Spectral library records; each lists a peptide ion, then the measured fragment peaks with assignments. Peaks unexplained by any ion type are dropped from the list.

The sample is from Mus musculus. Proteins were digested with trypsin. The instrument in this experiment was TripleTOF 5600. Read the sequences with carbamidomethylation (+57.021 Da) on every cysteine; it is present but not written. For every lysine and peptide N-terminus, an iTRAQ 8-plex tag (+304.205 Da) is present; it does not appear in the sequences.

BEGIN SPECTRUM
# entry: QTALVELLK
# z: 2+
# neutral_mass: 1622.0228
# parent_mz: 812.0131
#1 305.212/70 (whole tag)
#2 433.267/183 (b1)
#3 451.316/163 (y1)
#4 534.314/51 (b2)
#5 564.388/39 (y2)
#6 577.363/27 (a3)
#7 587.333/33 (b3-H2O)
#8 605.350/140 (b3)
#9 677.477/39 (y3)
#10 718.430/103 (b4)
#11 806.532/36 (y4)
#12 817.509/106 (b5)
#13 905.578/33 (y5)
#14 946.555/45 (b6)
#15 1018.673/58 (y6)
#16 1059.633/73 (b7)
#17 1089.691/46 (y7)
#18 1172.722/64 (b8)
#19 1190.754/94 (y8)
#20 1623.022/1000 (prec)
END SPECTRUM
Estimated confidence: very strong

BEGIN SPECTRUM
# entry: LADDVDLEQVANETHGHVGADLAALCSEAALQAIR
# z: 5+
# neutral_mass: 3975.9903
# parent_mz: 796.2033
#1 110.071/100 (H immonium)
#2 133.041/85 (C(cam) immonium)
#3 158.093/103 (y1-NH3)
#4 175.121/285 (y1)
#5 217.081/93 (internal-SE)
#6 288.203/85 (y2)
#7 313.187/118 (internal-ALQ)
#8 359.154/87 (internal-SEAA)
#9 359.242/172 (y3)
#10 371.193/93 (internal-LEQ)
#11 418.293/343 (b1)
#12 470.277/77 (y4-NH3)
#13 487.297/277 (y4)
#14 600.386/338 (y5)
#15 604.351/163 (b3)
#16 671.417/561 (y6)
#17 719.383/617 (b4)
#18 742.448/578 (y7)
#19 818.457/124 (b5)
#20 871.492/240 (y8)
#21 892.450/116 (b23+++)
#22 933.481/1000 (b6)
#23 958.517/404 (y9)
#24 1046.559/281 (b7)
#25 1118.571/334 (y10)
#26 1175.607/308 (b8)
#27 1302.679/85 (y12)
#28 1303.663/93 (b9)
#29 1401.715/87 (y27++)
#30 1402.737/96 (b10)
#31 2491.196/302 (b21)
#32 2604.275/226 (b22)
#33 2746.333/204 (b24)
END SPECTRUM
Estimated confidence: very strong

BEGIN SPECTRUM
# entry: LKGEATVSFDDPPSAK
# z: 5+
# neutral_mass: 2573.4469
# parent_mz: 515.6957
#1 305.211/812 (whole tag)
#2 378.127/169 (internal-FDD)
#3 390.298/183 (a1)
#4 418.293/829 (b1)
#5 451.315/954 (y1)
#6 522.354/582 (y2)
#7 591.378/300 (y3-H2O)
#8 609.385/829 (y3)
#9 619.369/497 (internal-KGE)
#10 688.425/219 (y4-H2O)
#11 706.435/901 (y4)
#12 785.479/184 (y5-H2O)
#13 803.487/1000 (y5)
#14 850.591/520 (b2)
#15 907.614/368 (b3)
#16 1008.658/212 (a4)
#17 1036.656/894 (b4)
#18 1079.699/127 (a5)
#19 1107.692/519 (b5)
#20 1190.729/733 (b6-H2O)
#21 1208.744/274 (b6)
END SPECTRUM
Estimated confidence: very strong

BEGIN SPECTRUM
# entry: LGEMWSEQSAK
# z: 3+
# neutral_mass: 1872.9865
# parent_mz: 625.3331
#1 102.055/59 (E immonium)
#2 104.053/55 (M immonium)
#3 159.092/605 (W immonium)
#4 199.072/69 (internal-SE-H2O)
#5 217.082/94 (internal-SE)
#6 305.209/161 (whole tag)
#7 390.302/64 (a1)
#8 418.294/414 (b1)
#9 451.314/457 (y1)
#10 475.317/220 (b2)
#11 522.350/333 (y2)
#12 576.363/188 (a3)
#13 604.358/1000 (b3)
#14 609.383/425 (y3)
#15 707.406/177 (a4)
#16 719.435/60 (y4-H2O)
#17 720.423/84 (y4-NH3)
#18 735.399/615 (b4)
#19 737.448/116 (y4)
#20 866.483/50 (y5)
#21 893.475/103 (a5)
#22 921.479/192 (b5)
#23 990.509/142 (b6-H2O)
#24 1008.503/87 (b6)
#25 1137.560/63 (b7)
END SPECTRUM
Estimated confidence: very strong